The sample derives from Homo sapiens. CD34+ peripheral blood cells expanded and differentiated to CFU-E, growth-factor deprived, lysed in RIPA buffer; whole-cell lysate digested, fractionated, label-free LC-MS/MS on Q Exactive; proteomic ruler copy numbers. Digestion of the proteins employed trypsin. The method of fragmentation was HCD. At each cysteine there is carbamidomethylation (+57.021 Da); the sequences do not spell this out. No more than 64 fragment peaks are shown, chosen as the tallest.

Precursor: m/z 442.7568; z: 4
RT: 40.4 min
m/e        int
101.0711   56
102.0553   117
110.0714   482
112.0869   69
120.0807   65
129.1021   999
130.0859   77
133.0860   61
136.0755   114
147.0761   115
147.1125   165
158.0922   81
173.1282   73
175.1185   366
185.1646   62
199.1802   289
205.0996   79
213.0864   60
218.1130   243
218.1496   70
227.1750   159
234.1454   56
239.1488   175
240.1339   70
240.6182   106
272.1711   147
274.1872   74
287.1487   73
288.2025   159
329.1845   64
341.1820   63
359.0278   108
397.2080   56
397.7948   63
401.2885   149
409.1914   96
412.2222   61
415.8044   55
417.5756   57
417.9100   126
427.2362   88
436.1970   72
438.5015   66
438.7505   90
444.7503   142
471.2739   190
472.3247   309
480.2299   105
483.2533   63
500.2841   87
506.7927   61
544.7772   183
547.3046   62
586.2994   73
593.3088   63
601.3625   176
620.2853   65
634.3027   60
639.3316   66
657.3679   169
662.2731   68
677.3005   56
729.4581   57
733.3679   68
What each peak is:
Q immonium	101.0711
E immonium	102.0553
R-NH3 immonium	112.0869
b2++	129.1021
y1-NH3	158.0922
y1	175.1185
y2	288.2025
int KEA	329.1845
int PDK	341.1820
y3	401.2885
parent-NH3++++	438.5015
parent-NH3++++ iso1	438.7505
y8++	471.2739
y4	472.3247
b4-NH3	483.2533
b4	500.2841
y9++	506.7927
y14+++	547.3046
y5	601.3625
y6	729.4581
Best candidate: KKQDQKAPDKEAILR [firm]
Chemical formula: C76H134N24O24
Theoretical neutral mass: 1767.0003 Da
Bond coverage: 11 of 14
From protein: Ubiquitin-associated domain-containing protein 1 (UBAC1, Q9BSL1)
Order not shown by the fragments: Q3-D4, Q5-K6, P8-D9